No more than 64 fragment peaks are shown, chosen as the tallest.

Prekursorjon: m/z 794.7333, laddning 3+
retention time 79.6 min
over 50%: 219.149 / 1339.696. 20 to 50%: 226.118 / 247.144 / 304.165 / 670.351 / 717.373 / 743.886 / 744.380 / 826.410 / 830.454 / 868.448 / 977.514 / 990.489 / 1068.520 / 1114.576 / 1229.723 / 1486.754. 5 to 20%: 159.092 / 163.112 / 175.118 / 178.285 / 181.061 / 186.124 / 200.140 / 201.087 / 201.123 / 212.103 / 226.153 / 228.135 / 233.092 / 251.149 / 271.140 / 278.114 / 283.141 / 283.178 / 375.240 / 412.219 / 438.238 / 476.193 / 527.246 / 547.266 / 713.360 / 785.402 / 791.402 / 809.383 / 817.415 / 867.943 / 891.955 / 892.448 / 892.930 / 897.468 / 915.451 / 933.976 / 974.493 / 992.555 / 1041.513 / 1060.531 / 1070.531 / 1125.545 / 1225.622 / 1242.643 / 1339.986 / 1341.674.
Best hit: FVGVNMTFFPQHFLGLSGMPR (99%)
Modifications: none
Elemental formula: C112H164N28O26S2
Calculated monoisotopic mass: 2381.1813 Da
Explained intensity: 51%
Bond coverage: 14 of 20
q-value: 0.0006
Neutral mass: 2381.178 Da
Order taken from the database: F1-V2, V4-M6, G15-L16, S17-G18, M19-P20
Fragment annotation:
175.118,y1
201.123,internal LS
219.149,a2
226.118,internal PQ
247.144,b2
271.140,internal GVN
304.165,b3
547.266,y5
670.351,y12 2+
717.373,y7
743.886,y13 2+
817.415,y14 2+
830.454,y8
867.943,y15 2+
977.514,y9
990.489,b18 2+
1068.520,y19 2+
1114.576,y10
1225.622,y11-NH3
1242.643,y11
1339.696,y12
1486.754,y13

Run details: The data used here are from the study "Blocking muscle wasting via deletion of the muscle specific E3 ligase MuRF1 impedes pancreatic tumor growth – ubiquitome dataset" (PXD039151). Derived from Mus musculus. Experimental condition: material: tibialis anterior muscle (pooled); extract: diGly (K-ε-GG) ubiquitin remnant peptide enrichment. Proteins were proteolysed with trypsin. The fragmentation method was HCD, and the measurements were made on Orbitrap Fusion Lumos.